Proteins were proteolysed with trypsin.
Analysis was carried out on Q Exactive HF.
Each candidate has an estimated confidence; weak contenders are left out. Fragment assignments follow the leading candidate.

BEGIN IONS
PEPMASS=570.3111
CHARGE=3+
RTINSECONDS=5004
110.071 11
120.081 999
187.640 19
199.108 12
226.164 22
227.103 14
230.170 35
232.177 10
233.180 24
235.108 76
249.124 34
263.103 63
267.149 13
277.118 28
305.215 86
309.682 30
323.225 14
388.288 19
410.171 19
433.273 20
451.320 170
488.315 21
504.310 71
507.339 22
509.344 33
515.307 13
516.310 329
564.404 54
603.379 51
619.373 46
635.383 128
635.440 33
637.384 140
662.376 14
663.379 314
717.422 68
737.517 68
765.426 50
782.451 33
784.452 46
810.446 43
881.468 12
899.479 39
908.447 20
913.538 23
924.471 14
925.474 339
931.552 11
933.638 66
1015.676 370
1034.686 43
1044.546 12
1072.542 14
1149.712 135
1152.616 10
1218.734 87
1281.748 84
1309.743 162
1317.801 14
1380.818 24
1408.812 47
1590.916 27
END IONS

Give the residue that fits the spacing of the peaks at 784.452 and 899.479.
The two peaks differ by 115.027; this matches aspartate (D), residue mass 115.027.

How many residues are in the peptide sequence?
9 amino acid residues.

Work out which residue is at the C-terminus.
K, lysine.

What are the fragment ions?
120.08: Imm-F; 226.16: y1++; 235.11: internal FD-CO; 249.12: internal FE-CO; 263.10: internal FD; 277.12: internal FE; 305.22: tag ion; 410.17: internal FFD; 451.32: y1+; 488.32: a2+; 516.31: b2+; 619.37: y3-H2O+; 635.38: a3+; 637.38: y3+; 663.38: b3+; 782.45: a4+; 784.45: y4+; 810.45: b4+; 881.47: y5-H2O+; 899.48: y5+; 908.45: b5-NH3+; 925.47: b5+; 1044.55: a6+; 1072.54: b6+

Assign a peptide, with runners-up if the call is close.
(tmtpro)-PNFFDFEGK(tmtpro)
Match probability: 99%

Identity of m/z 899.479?
The signal at m/z 899.479 corresponds to y5+, namely the last 5 residues (DFEGK), charge 1+.

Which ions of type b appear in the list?
b2, b3, b4, b5 and b6.